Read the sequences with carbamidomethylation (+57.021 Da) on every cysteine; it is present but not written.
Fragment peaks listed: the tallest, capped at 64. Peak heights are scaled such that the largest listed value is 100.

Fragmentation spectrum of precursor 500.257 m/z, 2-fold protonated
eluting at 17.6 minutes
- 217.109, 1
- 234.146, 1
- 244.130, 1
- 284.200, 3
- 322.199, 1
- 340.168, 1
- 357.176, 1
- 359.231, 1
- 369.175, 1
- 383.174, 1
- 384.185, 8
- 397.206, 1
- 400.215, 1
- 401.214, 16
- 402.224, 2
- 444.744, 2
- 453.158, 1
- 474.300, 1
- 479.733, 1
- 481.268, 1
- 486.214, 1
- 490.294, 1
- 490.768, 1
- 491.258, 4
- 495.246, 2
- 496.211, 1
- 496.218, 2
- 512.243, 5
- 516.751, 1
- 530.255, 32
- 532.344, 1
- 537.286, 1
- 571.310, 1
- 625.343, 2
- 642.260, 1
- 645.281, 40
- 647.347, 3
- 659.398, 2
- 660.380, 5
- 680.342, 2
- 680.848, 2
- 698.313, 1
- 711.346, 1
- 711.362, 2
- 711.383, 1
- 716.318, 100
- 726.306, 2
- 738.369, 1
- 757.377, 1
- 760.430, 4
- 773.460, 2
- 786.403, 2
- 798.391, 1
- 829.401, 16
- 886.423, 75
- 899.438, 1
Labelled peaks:
401.21 y(3) +PER
530.26 y(4) +E
645.28 y(5) +D
716.32 y(6) +A
829.40 y(7) +I
886.42 y(8) +G
384.19 y(3)-NH3
512.24 y(4)-H2O
698.31 y(6)-H2O
357.18 internal GIAD
ID: IGIADEPER
Certainty: almost certain
Competing matches: none
Modifications: none; Theoretical neutral mass: 998.5033 Da; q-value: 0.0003; Observed mass: 998.499 Da; Order taken from the database: P7-R9

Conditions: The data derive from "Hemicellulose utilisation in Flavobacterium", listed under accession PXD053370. Sample origin: Flavobacterium sp. F52. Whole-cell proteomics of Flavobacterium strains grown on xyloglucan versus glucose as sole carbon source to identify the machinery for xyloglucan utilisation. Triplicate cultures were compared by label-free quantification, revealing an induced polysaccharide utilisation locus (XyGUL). The sample: strain: DSM2064 (UW101); material: whole cells; medium: minimal A medium with xyloglucan. The enzyme used for digestion was trypsin. The instrument in this experiment was Orbitrap Fusion.